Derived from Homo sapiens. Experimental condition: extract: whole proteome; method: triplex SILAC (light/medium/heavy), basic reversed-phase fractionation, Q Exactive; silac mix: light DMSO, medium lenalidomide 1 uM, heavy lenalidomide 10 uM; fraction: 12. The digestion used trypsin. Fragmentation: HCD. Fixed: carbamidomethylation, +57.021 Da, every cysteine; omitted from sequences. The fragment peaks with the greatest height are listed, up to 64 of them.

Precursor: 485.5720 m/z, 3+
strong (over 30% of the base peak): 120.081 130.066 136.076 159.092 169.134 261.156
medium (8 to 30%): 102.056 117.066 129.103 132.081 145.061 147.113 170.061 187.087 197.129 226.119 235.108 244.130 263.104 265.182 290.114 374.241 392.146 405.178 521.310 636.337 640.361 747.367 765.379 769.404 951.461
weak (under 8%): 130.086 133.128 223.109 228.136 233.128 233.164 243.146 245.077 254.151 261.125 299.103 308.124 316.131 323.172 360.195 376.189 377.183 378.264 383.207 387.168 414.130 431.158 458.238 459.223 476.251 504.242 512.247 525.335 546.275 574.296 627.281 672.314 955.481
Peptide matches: {"GSYPVWEDFINK": 0.99}
Modifications: none
Molecular formula: C69H95N15O20
Mass error: +4.4 ppm
Backbone bonds with an ion: 10 of 11
From protein: Protein MTSS 1 (MTSS1, O43312)
Protein positions: 25-36
Taxon: Homo sapiens
Peak assignments:
  102.056 immonium E
  117.066 a(2)+
  120.081 immonium F
  129.103 y(1)-H2O+
  130.086 y(1)-NH3+
  136.076 immonium Y
  145.061 b(2)+
  147.113 y(1)+
  159.092 immonium W
  169.134 internal-PV-CO
  197.129 internal-PV
  228.136 internal-IN
  233.128 internal-YP-CO
  235.108 internal-DF-CO
  243.146 y(2)-H2O+
  244.130 y(2)-NH3+
  245.077 internal-ED
  261.125 internal-YP
  261.156 y(2)+
  263.104 internal-DF
  290.114 b(3)-H2O+
  308.124 b(3)+
  316.131 internal-WE
  360.195 internal-YPV
  374.241 y(3)+
  376.189 internal-DFI
  377.183 a(4)+
  383.207 internal-PVW
  387.168 b(4)-H2O+
  392.146 internal-EDF
  405.178 b(4)+
  431.158 internal-WED
  476.251 a(5)+
  504.242 b(5)+
  521.310 y(4)+
  546.275 internal-YPVW
  574.296 y(9)++
  627.281 internal-PVWED
  636.337 y(5)+
  672.314 b(6)-H2O+
  747.367 y(6)-H2O+
  765.379 y(6)+
  951.461 y(7)+